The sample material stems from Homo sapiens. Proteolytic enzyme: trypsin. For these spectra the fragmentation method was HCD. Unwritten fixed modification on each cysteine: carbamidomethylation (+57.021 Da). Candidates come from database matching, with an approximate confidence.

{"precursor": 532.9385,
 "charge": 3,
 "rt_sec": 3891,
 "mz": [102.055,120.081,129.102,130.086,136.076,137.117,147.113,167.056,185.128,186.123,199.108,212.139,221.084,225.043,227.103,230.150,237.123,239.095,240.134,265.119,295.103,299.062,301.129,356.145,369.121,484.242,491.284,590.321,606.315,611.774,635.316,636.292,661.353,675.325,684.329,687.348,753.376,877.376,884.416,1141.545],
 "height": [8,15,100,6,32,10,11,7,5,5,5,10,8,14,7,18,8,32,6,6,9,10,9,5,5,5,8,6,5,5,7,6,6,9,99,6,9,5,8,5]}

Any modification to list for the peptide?
No reportable modification.

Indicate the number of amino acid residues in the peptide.
Number of residues: 13.

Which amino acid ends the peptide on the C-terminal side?
The residue is lysine (K).

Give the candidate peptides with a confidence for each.
TKPEEKMFDSKEK (99%)

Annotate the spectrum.
E immonium: 102.055
F immonium: 120.081
y(1)-18: 129.102
y(1)-17: 130.086
y(1): 147.113
b(2)-18: 212.139
b(2): 230.150
internal PEE: 356.145
internal KPEE: 484.242
y(4): 491.284
y(5): 606.315
y(11)-18^2: 675.325
y(11)^2: 684.329
y(6): 753.376
y(7): 884.416
y(9): 1141.545

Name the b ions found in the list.
b2.

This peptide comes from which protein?
Synemin (SYNM, O15061), residues 518 to 530.